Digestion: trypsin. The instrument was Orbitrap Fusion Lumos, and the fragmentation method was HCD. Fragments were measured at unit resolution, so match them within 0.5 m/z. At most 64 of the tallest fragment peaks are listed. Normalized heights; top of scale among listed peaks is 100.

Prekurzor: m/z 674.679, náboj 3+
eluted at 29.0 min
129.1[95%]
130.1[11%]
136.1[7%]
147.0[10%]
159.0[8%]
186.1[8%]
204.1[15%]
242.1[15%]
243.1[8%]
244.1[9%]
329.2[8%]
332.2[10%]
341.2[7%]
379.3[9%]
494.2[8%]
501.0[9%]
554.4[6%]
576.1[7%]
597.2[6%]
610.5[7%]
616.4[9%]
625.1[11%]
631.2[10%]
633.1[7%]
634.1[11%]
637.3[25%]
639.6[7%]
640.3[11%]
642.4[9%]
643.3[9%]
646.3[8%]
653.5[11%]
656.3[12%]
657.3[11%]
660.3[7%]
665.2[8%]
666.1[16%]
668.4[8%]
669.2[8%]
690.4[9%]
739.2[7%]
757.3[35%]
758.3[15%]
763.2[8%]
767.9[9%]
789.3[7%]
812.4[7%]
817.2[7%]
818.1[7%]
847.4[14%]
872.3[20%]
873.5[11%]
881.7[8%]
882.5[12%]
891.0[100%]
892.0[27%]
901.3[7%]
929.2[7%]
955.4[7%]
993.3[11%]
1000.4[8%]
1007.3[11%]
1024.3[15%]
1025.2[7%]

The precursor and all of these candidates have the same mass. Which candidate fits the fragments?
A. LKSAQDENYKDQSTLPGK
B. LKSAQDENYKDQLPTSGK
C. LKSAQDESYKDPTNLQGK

The answer is LKSAQDESYKDPTNLQGK, option C. Matches (b and y ions) = 10 for A, 10 for B and 20 for C.

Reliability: 99%
Fragment annotation: y_1 147.0, y_2 204.1, y_3 332.2, y_6 660.3, y_7 757.3, y_7++ 379.3, y_8 872.3, y_9 1000.4, y_9++ 501.0, y_12++ 690.4, y_14++ 812.4, y_15++ 847.4, y_16++ 891.0, y_17++ 955.4, y_17+++ 637.3, b_2 242.1, b_3 329.2, b_14++ 789.3, y_1-H2O 129.1, y_2-H2O 186.1, imm. Y 136.1, y_7 isotope 758.3, y_8 isotope 873.5